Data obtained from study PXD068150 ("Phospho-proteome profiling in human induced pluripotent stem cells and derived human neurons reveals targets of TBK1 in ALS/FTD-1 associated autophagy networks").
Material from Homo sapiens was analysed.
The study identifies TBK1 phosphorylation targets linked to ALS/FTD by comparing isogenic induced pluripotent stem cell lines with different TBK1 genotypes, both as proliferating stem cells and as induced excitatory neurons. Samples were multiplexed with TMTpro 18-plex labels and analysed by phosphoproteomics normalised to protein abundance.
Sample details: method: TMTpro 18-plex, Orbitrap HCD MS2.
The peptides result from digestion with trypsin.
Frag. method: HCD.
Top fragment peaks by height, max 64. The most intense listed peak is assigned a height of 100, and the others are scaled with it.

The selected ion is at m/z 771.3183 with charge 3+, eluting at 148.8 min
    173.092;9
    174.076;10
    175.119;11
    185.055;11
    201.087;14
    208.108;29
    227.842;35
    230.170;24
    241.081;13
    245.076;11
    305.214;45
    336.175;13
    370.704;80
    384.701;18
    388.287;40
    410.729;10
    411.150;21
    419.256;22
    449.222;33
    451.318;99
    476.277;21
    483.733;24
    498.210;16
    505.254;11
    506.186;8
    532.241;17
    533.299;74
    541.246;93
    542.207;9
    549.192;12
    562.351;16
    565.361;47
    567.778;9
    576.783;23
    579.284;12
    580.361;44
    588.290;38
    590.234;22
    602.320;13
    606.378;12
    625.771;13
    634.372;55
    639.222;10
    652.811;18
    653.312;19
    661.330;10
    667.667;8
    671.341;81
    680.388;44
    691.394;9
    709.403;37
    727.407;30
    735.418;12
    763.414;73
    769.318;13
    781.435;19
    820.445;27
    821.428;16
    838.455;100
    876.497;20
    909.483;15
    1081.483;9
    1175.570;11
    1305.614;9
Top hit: (+304.21)-NGGS(+79.97)S(+79.97)PES(+79.97)DVGTDNK(+304.21)
Probability correct: 99%
Calculated mass: 2310.9305 Da
Intensity explained: 32%
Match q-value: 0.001
Source protein: Probable JmjC domain-containing histone demethylation protein 2C (JMJD1C, Q15652)
Protein's organism: Homo sapiens
Residues the ladder does not order: S4-V10
Assignments:
    173.092;9 <none>
    174.076;10 <none>
    175.119;11 <none>
    185.055;11 <none>
    201.087;14 <none>
    208.108;29 <none>
    227.842;35 <none>
    230.170;24 <none>
    241.081;13 <none>
    245.076;11 <none>
    305.214;45 <tag ion>
    336.175;13 <none>
    370.704;80 <none>
    384.701;18 <none>
    388.287;40 <none>
    410.729;10 <y5-H2O^2>
    411.150;21 <none>
    419.256;22 <b1>
    449.222;33 <none>
    451.318;99 <y1>
    476.277;21 <b2>
    483.733;24 <none>
    498.210;16 <none>
    505.254;11 <none>
    506.186;8 <none>
    532.241;17 <none>
    533.299;74 <b3>
    541.246;93 <none>
    542.207;9 <none>
    549.192;12 <none>
    562.351;16 <none>
    565.361;47 <y2>
    567.778;9 <none>
    576.783;23 <none>
    579.284;12 <none>
    580.361;44 <none>
    588.290;38 <none>
    590.234;22 <none>
    602.320;13 <b4-H3PO4>
    606.378;12 <none>
    625.771;13 <none>
    634.372;55 <none>
    639.222;10 <none>
    652.811;18 <none>
    653.312;19 <none>
    661.330;10 <none>
    667.667;8 <none>
    671.341;81 <none>
    680.388;44 <y3>
    691.394;9 <none>
    709.403;37 <none>
    727.407;30 <none>
    735.418;12 <none>
    763.414;73 <none>
    769.318;13 <b5-H3PO4>
    781.435;19 <y4>
    820.445;27 <y5-H2O>
    821.428;16 <y5-NH3>
    838.455;100 <y5>
    876.497;20 <none>
    909.483;15 <none>
    1081.483;9 <none>
    1175.570;11 <none>
    1305.614;9 <none>